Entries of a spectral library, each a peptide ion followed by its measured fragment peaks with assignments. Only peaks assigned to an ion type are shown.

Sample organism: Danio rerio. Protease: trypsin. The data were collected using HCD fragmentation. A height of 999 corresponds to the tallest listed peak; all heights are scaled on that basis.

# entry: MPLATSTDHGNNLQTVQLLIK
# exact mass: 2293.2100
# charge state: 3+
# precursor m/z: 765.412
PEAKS
183.15/999(PL-CO internal) 201.11/435(a2) 211.14/549(PL internal) 229.10/312(b2) 242.15/147(LQ internal) 260.20/564(y2)
282.18/550(PLA internal) 329.18/171(QTV internal) 342.19/868(b3) 373.28/296(y3) 413.22/261(b4) 486.37/248(y4)
614.43/297(y5) 713.49/186(y6) 739.43/250(y13 2+) 782.37/290(b15-H2O 2+) 791.38/218(b15 2+) 814.54/553(y7)
890.98/247(y16 2+) 941.51/368(y17 2+) 942.61/418(y8) 968.52/219(y18-NH3 2+) 977.03/826(y18 2+) 1025.06/222(y19-NH3 2+)
1033.57/441(y19 2+) 1082.09/269(y20 2+) 1082.60/392(y20 2+ iso1) 1340.80/284(y12)
Conf.: 99%

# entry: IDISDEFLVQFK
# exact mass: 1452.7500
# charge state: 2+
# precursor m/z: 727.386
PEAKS
201.12/924(a2) 228.14/178(VQ internal) 229.12/999(b2) 294.18/394(y2) 298.14/127(DIS-H2O internal) 316.15/123(DIS internal)
332.11/174(SDE internal) 342.20/128(b3) 392.15/178(DEF internal) 404.23/312(y3-H2O) 405.21/309(y3-NH3) 422.24/523(y3)
479.18/181(SDEF internal) 521.31/494(y4) 634.39/250(y5) 781.46/296(y6) 910.51/210(y7) 1025.53/276(y8)
1112.57/575(y9) 1113.57/585(y9 iso1) 1225.65/127(y10) 1340.68/197(y11) 1341.68/261(y11 iso1)
Conf.: 99%